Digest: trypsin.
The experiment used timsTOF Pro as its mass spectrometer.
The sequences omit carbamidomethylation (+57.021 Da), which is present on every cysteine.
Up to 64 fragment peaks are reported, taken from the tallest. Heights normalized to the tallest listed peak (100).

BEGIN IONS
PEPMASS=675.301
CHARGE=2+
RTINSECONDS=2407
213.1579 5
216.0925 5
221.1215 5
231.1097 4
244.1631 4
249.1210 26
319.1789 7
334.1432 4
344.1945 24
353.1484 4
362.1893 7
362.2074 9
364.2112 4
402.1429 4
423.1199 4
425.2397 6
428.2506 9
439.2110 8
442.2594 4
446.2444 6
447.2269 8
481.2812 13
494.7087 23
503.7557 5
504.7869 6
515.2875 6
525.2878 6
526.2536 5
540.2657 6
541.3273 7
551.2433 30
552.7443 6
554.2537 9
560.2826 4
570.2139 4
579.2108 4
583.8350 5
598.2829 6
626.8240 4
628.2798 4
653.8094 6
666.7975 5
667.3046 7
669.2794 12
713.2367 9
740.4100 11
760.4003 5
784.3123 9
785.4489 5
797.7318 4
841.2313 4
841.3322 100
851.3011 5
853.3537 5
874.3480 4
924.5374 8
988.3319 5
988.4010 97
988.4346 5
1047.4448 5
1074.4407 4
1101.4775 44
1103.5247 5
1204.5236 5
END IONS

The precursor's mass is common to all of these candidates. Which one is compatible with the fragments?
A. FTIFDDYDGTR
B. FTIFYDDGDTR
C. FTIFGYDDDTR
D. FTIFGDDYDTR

(D)
Match counts for b and y ions: 8 for A, 8 for B, 9 for C and 11 for D.

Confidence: almost certain
Annotation:
m/z 554.2537: y4
m/z 669.2794: y5
m/z 784.3123: y6
m/z 841.3322: y7
m/z 988.4010: y8
m/z 494.7087: y8 2+
m/z 1101.4775: y9
m/z 551.2433: y9 2+
m/z 249.1210: b2
m/z 362.2074: b3
m/z 1074.4407: b9
m/z 231.1097: b2-H2O
m/z 344.1945: b3-H2O
m/z 666.7975: parent-NH3 2+
m/z 667.3046: parent-NH3 2+ M+1